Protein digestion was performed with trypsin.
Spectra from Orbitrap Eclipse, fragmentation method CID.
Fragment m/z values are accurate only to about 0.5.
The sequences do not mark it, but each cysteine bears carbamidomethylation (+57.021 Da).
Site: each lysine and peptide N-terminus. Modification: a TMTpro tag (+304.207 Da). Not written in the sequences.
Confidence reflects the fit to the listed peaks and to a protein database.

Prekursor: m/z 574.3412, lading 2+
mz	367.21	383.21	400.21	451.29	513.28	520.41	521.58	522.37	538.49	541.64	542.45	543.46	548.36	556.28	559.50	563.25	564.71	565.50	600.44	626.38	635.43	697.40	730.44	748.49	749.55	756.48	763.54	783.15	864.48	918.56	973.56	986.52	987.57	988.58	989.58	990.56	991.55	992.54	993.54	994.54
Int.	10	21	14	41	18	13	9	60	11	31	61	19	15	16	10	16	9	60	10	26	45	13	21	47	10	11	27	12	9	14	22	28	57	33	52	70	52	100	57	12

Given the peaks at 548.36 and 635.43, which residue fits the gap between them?
Peak-to-peak difference 87.07; matches serine (S), residue mass 87.03.

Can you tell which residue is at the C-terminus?
It is arginine (R).

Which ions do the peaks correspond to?
383.21	y3-NH3
400.21	y3
513.28	y4
520.41	a3
548.36	b3
565.50	precursor-H2O²⁺
600.44	y5
635.43	b4
730.44	b5-H2O
748.49	b5
749.55	b5+i
756.48	y7
973.56	b7

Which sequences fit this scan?
1. SGVSLPQR (99%)

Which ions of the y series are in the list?
y3, y4, y5 and y7.

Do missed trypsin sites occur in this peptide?
Missed sites: 0.